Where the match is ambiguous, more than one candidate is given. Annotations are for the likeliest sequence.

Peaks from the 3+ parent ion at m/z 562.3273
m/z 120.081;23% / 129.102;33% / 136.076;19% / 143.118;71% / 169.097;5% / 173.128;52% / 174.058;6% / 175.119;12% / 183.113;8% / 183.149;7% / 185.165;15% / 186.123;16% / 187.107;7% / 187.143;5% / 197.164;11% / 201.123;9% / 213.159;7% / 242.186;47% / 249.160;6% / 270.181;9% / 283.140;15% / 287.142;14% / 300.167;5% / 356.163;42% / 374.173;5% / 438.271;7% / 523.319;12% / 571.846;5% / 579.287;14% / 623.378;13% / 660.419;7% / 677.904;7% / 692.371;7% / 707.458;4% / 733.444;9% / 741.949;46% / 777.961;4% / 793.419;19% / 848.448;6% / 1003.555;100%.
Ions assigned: y8 = 1003.56, a1 = 143.12, a2 = 242.19, Imm-F = 120.08, y6 = 793.42, internal GK = 186.12, internal VI-CO = 185.17, y4 = 579.29, y1 = 175.12, b2 = 270.18, internal VI = 213.16, b8-NH3++ = 438.27, y5 = 692.37, internal NGK = 300.17
Sequence: (cam)-LVINGKPITIFQER
P(correct): 0.30
Alternative assignments: LVINGK(cam)PITIFQER - 0.05
Neutral mass: 1683.960 Da

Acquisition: Species of origin: Mus musculus. Conditions of this sample: genotype: wild type. The proteins underwent trypsin digestion. The peptide ions were fragmented by HCD; the mass spectrometer was Q Exactive Plus.